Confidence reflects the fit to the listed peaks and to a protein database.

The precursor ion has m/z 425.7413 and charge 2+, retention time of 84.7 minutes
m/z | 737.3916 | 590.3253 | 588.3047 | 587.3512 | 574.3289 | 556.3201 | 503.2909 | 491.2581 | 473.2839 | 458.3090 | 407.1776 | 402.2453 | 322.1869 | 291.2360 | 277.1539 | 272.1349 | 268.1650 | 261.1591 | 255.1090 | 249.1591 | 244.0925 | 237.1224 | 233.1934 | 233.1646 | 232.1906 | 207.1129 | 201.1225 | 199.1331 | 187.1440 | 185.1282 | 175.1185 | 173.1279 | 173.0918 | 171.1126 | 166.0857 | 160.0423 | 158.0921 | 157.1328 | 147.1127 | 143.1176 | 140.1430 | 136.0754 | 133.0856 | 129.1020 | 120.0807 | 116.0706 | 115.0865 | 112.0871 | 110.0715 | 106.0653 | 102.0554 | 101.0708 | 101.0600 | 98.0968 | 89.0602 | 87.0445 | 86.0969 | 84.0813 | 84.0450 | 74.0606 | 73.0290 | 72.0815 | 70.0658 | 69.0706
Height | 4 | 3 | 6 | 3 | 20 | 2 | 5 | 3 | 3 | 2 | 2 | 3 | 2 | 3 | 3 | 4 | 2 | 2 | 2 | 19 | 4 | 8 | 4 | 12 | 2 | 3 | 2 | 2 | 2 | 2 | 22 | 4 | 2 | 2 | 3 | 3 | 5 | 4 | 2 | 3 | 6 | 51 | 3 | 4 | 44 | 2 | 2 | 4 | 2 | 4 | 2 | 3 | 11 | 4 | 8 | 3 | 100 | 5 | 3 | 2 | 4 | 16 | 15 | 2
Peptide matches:
1. LYATLNR | 0.99
Modified residues: none
Molecular formula: C38H63N11O11
Mass error: -3.3 ppm
Cleavages seen: 5 of 6
From protein: Transcriptional regulator, MarR family protein (MSMEG_6361, A0R5Y7)
Residues: 34-40
Taxon: Mycolicibacterium smegmatis
Residues the ladder does not order: L5-N6
Interpreted peaks: imm T at 74.0606, imm L/I at 86.0969, imm R-NH3 at 112.0871, imm Y at 136.0754, y_1-NH3+ at 158.0921, internal-AT at 173.0918, y_1+ at 175.1185, a_2+ at 249.1591, y_2-NH3+ at 272.1349, b_2+ at 277.1539, y_3+ at 402.2453, y_4+ at 503.2909, y_5-H2O+ at 556.3201, y_5+ at 574.3289, y_6+ at 737.3916

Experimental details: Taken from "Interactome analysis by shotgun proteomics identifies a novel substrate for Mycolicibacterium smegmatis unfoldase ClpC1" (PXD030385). This sample is of Mycolicibacterium smegmatis MC2 155 origin. Sample details: strain: MC2155; treatment: anti-FLAG co-immunoprecipitation. The proteins had been digested by trypsin. Measured on Q Exactive.